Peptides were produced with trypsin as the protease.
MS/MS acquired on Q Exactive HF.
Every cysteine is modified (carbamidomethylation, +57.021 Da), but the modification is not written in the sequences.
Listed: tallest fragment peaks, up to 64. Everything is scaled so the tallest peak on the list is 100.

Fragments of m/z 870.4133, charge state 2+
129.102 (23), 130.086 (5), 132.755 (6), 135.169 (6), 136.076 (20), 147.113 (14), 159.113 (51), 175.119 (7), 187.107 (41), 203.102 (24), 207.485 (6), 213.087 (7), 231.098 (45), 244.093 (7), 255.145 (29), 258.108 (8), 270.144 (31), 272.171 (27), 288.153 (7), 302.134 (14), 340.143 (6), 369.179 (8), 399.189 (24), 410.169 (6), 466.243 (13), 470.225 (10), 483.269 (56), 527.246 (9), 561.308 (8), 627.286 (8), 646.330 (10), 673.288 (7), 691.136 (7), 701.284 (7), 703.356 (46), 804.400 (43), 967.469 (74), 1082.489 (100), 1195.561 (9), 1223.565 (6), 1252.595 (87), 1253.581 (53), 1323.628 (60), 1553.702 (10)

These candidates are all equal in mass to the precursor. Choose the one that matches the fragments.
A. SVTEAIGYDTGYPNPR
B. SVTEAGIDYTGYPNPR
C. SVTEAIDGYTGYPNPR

Selected: B, SVTEAGIDYTGYPNPR. Number of matched b and y ions: 12 for A, 14 for B and 12 for C.

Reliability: confident
Fragment annotation: 1082.489 is y9, 1252.595 is y11, 967.469 is y8, 1323.628 is y12, 483.269 is y4, 1253.581 is y11 M+1, 159.113 is a2, 703.356 is y6, 231.098 is int(TE), 804.400 is y7, 187.107 is b2, 270.144 is b3-H2O, 255.145 is y2-NH3, 272.171 is y2, 203.102 is int(TE-CO), 399.189 is b4-H2O, 136.076 is Y immonium, 302.134 is int(TEA), 466.243 is y4-NH3, 646.330 is y5, 470.225 is b5-H2O, 1553.702 is y14, 1195.561 is y10, 527.246 is b6-H2O, 369.179 is y3-NH3, 258.108 is int(EAG), 288.153 is b3, 175.119 is y1, 213.087 is int(TE-H2O)